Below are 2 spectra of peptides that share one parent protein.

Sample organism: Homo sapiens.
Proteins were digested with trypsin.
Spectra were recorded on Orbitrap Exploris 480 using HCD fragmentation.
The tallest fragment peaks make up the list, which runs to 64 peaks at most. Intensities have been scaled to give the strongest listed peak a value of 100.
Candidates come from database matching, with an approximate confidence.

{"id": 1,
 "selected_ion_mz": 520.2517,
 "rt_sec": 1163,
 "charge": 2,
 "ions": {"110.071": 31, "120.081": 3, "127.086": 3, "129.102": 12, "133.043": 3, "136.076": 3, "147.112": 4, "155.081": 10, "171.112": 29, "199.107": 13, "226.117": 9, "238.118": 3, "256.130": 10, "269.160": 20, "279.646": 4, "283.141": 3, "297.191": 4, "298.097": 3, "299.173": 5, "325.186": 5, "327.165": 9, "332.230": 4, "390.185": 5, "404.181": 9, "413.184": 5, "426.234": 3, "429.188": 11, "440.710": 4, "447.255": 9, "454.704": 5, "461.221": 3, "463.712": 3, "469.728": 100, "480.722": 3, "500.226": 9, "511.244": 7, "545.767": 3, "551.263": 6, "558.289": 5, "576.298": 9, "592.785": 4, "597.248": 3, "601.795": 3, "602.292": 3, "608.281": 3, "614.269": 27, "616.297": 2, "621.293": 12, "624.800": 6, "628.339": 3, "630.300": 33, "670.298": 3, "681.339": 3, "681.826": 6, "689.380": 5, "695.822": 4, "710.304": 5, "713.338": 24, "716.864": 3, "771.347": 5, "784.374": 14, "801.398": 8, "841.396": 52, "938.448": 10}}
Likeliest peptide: TPGAVNAC(+57.02)HL
Match confidence: 0.99
Fragment ions: imm H 110.071; PG-CO internal 127.086; imm C(cam) 133.043; PG internal 155.081; a2 171.112; b2 199.107; PGA internal 226.117; b3-H2O 238.118; b3 256.130; y2 269.160; C(+57.02)H internal 298.097; a4 299.173; PGAV internal 325.186; b4 327.165; b5 426.234; y3 429.188; b9++ 454.704; y9++ 469.728; y4 500.226; parent-H2O++ 511.244; y5-NH3 597.248; y5 614.269; y6 713.338; b8 771.347; y7 784.374; y8 841.396; y9 938.448

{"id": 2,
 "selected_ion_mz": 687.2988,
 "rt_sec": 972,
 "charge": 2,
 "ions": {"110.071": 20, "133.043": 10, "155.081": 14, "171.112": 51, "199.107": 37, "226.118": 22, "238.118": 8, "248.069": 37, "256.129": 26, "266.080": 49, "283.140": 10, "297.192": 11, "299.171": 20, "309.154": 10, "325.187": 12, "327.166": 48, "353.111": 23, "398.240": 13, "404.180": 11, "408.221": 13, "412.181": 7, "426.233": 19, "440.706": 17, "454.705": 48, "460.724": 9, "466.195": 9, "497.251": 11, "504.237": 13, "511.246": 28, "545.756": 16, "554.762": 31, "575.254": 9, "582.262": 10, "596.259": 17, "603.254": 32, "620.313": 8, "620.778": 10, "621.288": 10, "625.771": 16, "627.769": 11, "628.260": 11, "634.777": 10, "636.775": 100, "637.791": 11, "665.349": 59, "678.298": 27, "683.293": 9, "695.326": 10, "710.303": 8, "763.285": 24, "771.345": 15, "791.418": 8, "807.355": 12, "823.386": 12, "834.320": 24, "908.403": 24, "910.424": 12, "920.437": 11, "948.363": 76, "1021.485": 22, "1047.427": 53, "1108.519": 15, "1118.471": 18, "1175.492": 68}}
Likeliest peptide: TPGAVNAC(+57.02)HLSC(+57.02)S
Match confidence: 0.99
Fragment ions: imm H 110.071; imm C(cam) 133.043; PG internal 155.081; a2 171.112; b2 199.107; PGA internal 226.118; b3-H2O 238.118; y2-H2O 248.069; b3 256.129; y2 266.080; a4 299.171; b4-H2O 309.154; PGAV internal 325.187; b4 327.166; y3 353.111; a5 398.240; b5-H2O 408.221; b5 426.233; b9++ 454.705; y4 466.195; b10++ 511.246; b11-H2O++ 545.756; b11++ 554.762; y5 603.254; b12-H2O++ 625.771; y12-H2O++ 627.769; y12-NH3++ 628.260; b12++ 634.777; y12++ 636.775; parent-H2O++ 678.298; y6 763.285; b8 771.345; y7 834.320; b9 908.403; y8 948.363; b10 1021.485; y9 1047.427; b11 1108.519; y10 1118.471; y11 1175.492

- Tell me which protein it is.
  Lysozyme C (LYZ, P61626).

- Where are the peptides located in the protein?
  TPGAVNACHL (88-97), TPGAVNACHLSCS (88-100).

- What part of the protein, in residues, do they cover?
  Covered: 13 of 148 residues = 9%.